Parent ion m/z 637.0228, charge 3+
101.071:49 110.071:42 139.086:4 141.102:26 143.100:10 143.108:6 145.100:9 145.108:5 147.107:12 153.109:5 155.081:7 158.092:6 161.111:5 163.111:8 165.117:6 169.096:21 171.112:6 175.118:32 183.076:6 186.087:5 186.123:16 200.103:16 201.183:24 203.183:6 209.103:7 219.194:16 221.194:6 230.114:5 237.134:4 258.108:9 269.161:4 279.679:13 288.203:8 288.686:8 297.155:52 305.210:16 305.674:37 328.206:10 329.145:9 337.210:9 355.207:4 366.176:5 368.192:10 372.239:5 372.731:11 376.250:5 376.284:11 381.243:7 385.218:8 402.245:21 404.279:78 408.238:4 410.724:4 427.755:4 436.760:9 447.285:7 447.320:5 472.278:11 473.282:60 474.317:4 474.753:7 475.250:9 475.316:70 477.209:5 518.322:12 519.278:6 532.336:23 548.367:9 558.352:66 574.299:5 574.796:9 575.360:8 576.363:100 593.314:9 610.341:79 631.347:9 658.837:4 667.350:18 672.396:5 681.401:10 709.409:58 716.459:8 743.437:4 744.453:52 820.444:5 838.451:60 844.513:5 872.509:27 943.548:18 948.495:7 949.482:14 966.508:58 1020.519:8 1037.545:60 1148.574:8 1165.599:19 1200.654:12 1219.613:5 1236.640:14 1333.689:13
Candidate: [iTRAQ8plex]-VATPAQAQEVHANLR (very high)
Modified residues: an iTRAQ 8-plex tag on the N-terminus
Explained intensity: 81%
Cleavages seen: 14 of 14
Measured neutral mass: 1908.047 Da
Annotation: 101.071 Imm-Q | 110.071 Imm-H | 141.102 internal PA-CO | 158.092 y1-NH3 | 169.096 internal PA | 175.118 y1 | 186.087 internal AN | 200.103 internal AQ | 209.103 internal HA | 230.114 internal QE-CO | 237.134 internal VH | 258.108 internal QE | 288.203 y2 | 297.155 internal PAQ | 305.210 intact tag | 305.674 y5++ | 329.145 internal AQE | 355.207 y6++ | 366.176 internal EVH | 368.192 internal PAQA | 376.284 a1 | 385.218 y3-NH3 | 402.245 y3 | 404.279 b1 | 410.724 y7-H2O++ | 447.320 a2 | 473.282 y4 | 474.753 y8-H2O++ | 475.250 y8-NH3++ | 475.316 b2 | 519.278 y9++ | 548.367 a3 | 558.352 b3-H2O | 574.299 y10-H2O++ | 574.796 y10-NH3++ | 576.363 b3 | 593.314 y5-NH3 | 610.341 y5 | 631.347 precursor-NH3+++ | 658.837 y12-NH3++ | 667.350 y12++ | 709.409 y6 | 716.459 a5 | 744.453 b5 | 820.444 y7-H2O | 838.451 y7 | 844.513 a6 | 872.509 b6 | 943.548 b7 | 948.495 y8-H2O | 949.482 y8-NH3 | 966.508 y8 | 1020.519 y9-NH3 | 1037.545 y9 | 1148.574 y10-NH3 | 1165.599 y10 | 1200.654 b9 | 1219.613 y11-NH3 | 1236.640 y11 | 1333.689 y12

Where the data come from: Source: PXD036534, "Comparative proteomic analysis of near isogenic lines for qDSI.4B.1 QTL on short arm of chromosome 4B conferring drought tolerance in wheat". Species sampled: Triticum aestivum. Experimental condition: strain: near-isogenic line pair qDSI.4B.1-8; material: flag leaf; time: 7 days after anthesis; fraction: 8. The proteins were cleaved with trypsin. Run on Q Exactive HF.